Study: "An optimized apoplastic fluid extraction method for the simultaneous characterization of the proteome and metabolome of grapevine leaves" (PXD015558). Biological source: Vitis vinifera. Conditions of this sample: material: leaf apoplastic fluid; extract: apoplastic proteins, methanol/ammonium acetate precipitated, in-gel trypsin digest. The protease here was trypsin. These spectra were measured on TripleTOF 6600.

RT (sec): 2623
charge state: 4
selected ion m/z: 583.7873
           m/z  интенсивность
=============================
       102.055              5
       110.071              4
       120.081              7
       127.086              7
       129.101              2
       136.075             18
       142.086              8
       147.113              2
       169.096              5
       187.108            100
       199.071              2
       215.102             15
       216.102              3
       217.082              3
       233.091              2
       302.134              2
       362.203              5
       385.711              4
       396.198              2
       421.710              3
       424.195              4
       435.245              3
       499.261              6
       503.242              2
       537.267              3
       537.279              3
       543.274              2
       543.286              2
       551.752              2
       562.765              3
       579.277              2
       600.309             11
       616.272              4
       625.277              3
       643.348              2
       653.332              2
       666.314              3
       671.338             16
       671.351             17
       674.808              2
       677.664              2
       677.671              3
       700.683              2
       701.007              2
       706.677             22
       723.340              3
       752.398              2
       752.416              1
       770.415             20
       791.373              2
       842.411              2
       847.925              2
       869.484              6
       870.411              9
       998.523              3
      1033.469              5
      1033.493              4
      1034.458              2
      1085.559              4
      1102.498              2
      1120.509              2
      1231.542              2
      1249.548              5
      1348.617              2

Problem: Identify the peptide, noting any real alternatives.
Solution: DVSGAAHIEGFYSEVVATHGSAK
Probability correct: 0.99

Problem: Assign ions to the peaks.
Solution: y1 147.11; y4 362.20; y5 499.26; y6 600.31; y7 671.35; y8 770.42; y8(2+) 385.71; y9 869.48; y9(2+) 435.25; y10 998.52; y11 1085.56; y11(2+) 543.29; y15(2+) 791.37; y16(2+) 847.93; y20(3+) 677.67; y21(3+) 706.68; b2 215.10; b3 302.13; y1-H2O 129.10; y7-H2O 653.33; y8-H2O 752.40; a2 187.11; precursor-H2O(4+) 579.28; SE-H2O internal 199.07; SGA internal 216.10; SE internal 217.08; immonium E 102.06; immonium H 110.07; immonium F 120.08; immonium Y 136.08

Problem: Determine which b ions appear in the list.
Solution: b2 and b3.

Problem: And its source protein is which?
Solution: Pectin acetylesterase (VitviT2T_002867, A0ABY9BK45), residues 250 to 272; the same sequence is also encoded elsewhere (other genes: 1).

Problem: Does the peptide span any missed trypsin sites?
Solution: The peptide contains none.

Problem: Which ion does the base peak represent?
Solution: At m/z 187.108 the ion is a2, which denotes the first 2 residues (DV), charge 1+, minus CO.